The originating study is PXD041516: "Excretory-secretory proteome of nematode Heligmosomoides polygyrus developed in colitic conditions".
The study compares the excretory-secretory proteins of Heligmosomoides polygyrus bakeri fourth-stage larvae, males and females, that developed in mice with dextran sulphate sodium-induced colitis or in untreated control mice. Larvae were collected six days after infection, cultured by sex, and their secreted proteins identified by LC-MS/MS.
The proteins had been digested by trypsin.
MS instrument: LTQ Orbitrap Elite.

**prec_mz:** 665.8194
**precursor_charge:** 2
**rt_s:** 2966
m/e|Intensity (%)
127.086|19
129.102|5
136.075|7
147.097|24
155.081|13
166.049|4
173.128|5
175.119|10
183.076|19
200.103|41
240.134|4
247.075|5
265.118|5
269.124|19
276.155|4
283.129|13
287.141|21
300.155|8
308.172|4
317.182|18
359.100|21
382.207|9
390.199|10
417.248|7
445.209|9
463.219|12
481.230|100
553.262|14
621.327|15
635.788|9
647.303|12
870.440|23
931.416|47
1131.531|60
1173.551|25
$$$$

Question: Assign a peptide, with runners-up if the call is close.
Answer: AQSIYNTYNEK
Confidence: 99%

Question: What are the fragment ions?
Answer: 129.102 -> y(1)-18, 136.075 -> Y immonium, 183.076 -> b(2)-17, 200.103 -> b(2), 265.118 -> internal TY, 269.124 -> b(3)-18, 276.155 -> y(2), 382.207 -> b(4)-18, 390.199 -> y(3), 553.262 -> y(4), 931.416 -> y(7), 1131.531 -> y(9)

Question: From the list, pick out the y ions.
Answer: y2, y3, y4, y7 and y9.

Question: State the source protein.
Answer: TipAS domain-containing protein (HPBE_LOCUS325, A0A3P7U868), residues 63 to 73.